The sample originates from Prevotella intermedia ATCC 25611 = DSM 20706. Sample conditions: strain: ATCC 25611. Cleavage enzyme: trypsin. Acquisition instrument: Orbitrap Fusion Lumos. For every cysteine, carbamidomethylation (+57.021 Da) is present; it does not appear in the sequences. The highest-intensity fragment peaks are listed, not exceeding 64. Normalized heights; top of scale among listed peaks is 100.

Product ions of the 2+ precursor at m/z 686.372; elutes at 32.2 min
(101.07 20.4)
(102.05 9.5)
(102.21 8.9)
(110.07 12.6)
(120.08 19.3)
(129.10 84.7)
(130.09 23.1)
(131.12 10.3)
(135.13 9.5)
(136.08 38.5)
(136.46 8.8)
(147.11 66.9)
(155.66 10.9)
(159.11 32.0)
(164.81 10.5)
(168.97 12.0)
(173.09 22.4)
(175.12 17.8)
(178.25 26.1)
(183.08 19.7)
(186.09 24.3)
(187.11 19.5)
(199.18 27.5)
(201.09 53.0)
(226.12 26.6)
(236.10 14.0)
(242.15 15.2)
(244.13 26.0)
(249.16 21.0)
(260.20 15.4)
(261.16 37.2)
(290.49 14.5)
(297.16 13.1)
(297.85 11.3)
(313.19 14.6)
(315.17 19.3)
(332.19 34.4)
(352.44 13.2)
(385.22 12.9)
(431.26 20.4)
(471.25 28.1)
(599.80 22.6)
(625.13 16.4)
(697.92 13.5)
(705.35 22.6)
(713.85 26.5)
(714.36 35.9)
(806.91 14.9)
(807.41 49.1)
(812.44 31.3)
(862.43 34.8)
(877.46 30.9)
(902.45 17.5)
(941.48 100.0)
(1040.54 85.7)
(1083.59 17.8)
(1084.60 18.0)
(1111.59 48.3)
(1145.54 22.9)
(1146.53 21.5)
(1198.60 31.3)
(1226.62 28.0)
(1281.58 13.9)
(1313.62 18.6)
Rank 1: LRDQLWEVANK (prob. 0.99)
Elemental formula: C61H98N18O18; Intensity explained: 42%; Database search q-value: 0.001; Neutral mass: 1370.729 Da; Residues whose order the peaks leave open: L1-D3, Q4-W6
Annotation: 147.11 y1, 261.16 y2, 332.19 y3, 431.26 y4, 385.22 b3, 812.44 b6, 941.48 b7, 471.25 b7^2, 1040.54 b8, 1111.59 b9, 129.10 y1-H2O, 130.09 y1-NH3, 244.13 y2-NH3, 315.17 y3-NH3, 1083.59 a9, 101.07 Imm-Q, 102.05 Imm-E, 1084.60 a9 isotope